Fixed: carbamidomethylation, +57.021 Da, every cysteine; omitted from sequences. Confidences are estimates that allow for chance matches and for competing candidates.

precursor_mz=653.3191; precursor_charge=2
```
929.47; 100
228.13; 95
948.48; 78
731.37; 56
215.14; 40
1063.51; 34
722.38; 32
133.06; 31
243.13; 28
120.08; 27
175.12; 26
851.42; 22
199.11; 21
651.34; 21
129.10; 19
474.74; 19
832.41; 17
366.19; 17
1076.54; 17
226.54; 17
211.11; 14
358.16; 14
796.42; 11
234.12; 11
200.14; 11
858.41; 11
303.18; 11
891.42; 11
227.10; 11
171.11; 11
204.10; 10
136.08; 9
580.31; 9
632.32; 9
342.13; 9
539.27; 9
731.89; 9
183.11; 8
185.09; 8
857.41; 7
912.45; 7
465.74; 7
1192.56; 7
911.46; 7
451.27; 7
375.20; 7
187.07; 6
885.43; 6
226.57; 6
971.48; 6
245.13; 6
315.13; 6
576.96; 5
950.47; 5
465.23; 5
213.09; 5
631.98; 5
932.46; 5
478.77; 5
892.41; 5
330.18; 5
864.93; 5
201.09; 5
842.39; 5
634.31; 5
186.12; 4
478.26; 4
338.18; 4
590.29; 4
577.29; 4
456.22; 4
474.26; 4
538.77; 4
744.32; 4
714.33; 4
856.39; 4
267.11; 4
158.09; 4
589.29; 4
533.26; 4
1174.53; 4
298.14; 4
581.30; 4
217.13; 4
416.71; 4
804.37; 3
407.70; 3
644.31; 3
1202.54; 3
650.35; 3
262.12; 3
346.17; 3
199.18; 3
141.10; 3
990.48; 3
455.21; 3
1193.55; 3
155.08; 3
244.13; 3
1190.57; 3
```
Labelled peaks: y1 (175.12), y2 (338.18), y3 (451.27), y4 (580.31), y5 (651.34), y6 (722.38), y7 (851.42), y8 (948.48), y8++ (474.74), y9 (1063.51), b2 (243.13), b3 (358.16), b4 (455.21), y1-NH3 (158.09), y10-H2O (1174.53), a2 (215.14), precursor-H2O++ (644.31), PEA internal (298.14), EDP internal (342.13), immonium Y (136.08)
Candidates, best first:
- LEDPEAAEIYR | 0.99
Modifications: none | Molecular formula: C57H88N14O21 | Theoretical neutral mass: 1304.6248 Da | Precursor error: -0.9 ppm | Intensity explained: 31% | Bonds covered: 9 of 10 | Protein: Threonine--tRNA ligase (thrS, H9UC13) | Stretches of unproven order: L1-E2
Likely co-fragmented peptide: INFPTPTTEQR [z=2] - b2 (228.13), y2 (303.18), b3 (375.20), y6 (731.37), y7 (832.41), y8 (929.47), y9 (1076.54)

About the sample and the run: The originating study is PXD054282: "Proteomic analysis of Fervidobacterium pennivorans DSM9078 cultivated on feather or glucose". Sample: Fervidobacterium pennivorans DSM 9078. Digestion enzyme: trypsin. What were the spectra measured on? Orbitrap Exploris 480.